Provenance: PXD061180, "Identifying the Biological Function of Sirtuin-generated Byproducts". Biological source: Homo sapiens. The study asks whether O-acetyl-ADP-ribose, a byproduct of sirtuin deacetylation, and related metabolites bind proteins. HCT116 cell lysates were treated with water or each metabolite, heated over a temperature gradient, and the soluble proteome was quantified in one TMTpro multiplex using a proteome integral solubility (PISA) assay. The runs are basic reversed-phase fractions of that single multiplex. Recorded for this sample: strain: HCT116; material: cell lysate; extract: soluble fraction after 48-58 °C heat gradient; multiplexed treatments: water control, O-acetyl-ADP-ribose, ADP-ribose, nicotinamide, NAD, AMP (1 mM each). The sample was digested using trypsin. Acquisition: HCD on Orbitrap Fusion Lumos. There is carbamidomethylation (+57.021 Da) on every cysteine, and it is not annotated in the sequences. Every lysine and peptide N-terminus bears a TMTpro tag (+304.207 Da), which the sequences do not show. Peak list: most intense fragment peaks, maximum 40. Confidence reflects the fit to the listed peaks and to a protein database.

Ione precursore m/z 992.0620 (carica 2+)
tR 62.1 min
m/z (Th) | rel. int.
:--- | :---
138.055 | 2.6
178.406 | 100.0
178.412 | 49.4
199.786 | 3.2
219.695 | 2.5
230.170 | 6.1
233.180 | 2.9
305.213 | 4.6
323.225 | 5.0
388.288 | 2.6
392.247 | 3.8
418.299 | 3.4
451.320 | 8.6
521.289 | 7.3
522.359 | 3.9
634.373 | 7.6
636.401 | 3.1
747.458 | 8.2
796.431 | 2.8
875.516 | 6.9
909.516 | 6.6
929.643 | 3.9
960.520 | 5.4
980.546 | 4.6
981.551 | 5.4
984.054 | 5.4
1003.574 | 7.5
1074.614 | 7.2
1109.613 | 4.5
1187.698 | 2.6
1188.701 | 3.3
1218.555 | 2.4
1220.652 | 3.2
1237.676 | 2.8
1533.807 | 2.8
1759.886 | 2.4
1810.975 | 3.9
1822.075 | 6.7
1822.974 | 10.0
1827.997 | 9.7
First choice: SELLQQALCNAK
Probability correct: 99%
PTMs: only the fixed ones | Chemical formula: C73[13C]14H149N19[15N]4O26S | Precursor error: -1.1 ppm | Intensity explained: 28% | Backbone bonds with an ion: 11 of 11 | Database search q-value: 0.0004 | Species: Homo sapiens | Observed mass: 1982.109 Da
Peaks accounted for:
451.320 → y1
747.458 → b4
634.373 → b3
1003.574 → b6
521.289 → b2
1074.614 → b7
875.516 → b5
909.516 → y5
981.551 → y6 M+1
980.546 → y6
305.213 → whole tag
522.359 → y2
392.247 → b1
1188.701 → b8 M+1
636.401 → y3
796.431 → y4
1187.698 → b8